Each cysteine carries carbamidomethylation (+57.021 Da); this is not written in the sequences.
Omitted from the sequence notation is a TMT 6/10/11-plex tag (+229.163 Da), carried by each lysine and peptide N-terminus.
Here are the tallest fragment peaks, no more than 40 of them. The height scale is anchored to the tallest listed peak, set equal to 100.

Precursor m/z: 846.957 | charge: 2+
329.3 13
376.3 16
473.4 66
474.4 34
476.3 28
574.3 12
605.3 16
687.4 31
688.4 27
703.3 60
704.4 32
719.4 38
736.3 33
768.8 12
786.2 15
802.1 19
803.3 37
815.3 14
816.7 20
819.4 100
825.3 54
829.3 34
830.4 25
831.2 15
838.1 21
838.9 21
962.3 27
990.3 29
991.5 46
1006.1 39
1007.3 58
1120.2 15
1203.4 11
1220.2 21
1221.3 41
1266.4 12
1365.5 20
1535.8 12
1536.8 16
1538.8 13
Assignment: VVCDGMDLTPK
Match probability: 99%
Competing matches: -
Chemical formula: C67[13C]8H127N15[15N]2O22S2; Calculated monoisotopic mass: 1691.8992 Da; Backbone bonds with an ion: 7 of 10; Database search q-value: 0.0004; Protein: Diacylglycerol kinase zeta (DGKZ, Q13574); Measured neutral mass: 1691.899 Da; Order taken from the database: V2-D4, G5-M6
Fragment matches: 376.3 [y1] | 473.4 [y2] | 574.3 [y3] | 687.4 [y4] | 802.1 [y5] | 990.3 [y7] | 329.3 [b1] | 703.3 [b4] | 1006.1 [b7] | 1220.2 [b9] | 838.1 [p-H2O(2+)] | 704.4 [b4 M+1]

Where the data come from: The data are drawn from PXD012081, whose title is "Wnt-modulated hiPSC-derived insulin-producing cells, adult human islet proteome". Derived from Homo sapiens. Sample details: run type: fraction series; material: hiPSC-derived pancreatic endocrine cells and adult pancreatic islets (mixed in TMT pool); extract: basic pH reversed-phase peptide fraction. Proteins were digested with trypsin. Acquired on Orbitrap Fusion with CID. Fragment masses are of low resolution, good to about 0.5 m/z.